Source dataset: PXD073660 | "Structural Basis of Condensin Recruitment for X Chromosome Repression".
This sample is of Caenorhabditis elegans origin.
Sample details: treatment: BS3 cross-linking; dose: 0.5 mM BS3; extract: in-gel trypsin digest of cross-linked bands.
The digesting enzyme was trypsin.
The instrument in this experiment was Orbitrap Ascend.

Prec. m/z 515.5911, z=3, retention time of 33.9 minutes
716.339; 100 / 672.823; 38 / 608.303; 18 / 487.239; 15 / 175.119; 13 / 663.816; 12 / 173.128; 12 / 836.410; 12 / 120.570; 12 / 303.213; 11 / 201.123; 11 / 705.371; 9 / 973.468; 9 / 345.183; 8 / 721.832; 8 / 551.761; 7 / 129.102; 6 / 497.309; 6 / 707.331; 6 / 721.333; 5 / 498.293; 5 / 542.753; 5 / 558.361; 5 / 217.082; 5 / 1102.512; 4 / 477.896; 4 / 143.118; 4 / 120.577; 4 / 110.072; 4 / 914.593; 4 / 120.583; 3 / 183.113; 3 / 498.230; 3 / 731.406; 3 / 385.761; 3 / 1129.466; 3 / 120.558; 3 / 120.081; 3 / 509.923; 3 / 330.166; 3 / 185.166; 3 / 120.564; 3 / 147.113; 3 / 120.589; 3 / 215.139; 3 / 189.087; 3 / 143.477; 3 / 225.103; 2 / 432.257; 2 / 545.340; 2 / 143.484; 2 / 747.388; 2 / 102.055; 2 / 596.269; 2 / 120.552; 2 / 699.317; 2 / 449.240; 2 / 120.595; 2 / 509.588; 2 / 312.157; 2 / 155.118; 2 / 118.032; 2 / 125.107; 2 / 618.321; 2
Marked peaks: y1 175.12; y2 303.21; y3 432.26; y4 545.34; y5 705.37; y6 836.41; y7 973.47; y7++ 487.24; y8 1102.51; y8++ 551.76; y9++ 608.30; y10++ 672.82; y11++ 716.34; y11+++ 477.90; b2 201.12; b3 330.17; y8-H2O++ 542.75; y10-H2O++ 663.82; y11-H2O++ 707.33; b2-H2O 183.11; b3-H2O 312.16; a2 173.13; precursor-H2O+++ 509.59; int(SE-CO) 189.09; int(SE) 217.08; imm(E) 102.06; imm(H) 110.07; precursor-H2O+++ isotope 509.92
Proposed sequence: LSELEHMC[+57.0215]LEKR (prob. 99%)
Molecular formula: C64H109N19O21S2
Calculated mass: 1543.7487 Da
Explained intensity: 71%
Protein match: Chromosome condensation protein dpy-27 (dpy-27, P48996)
Protein positions: 953-964
Residues whose order the peaks leave open: none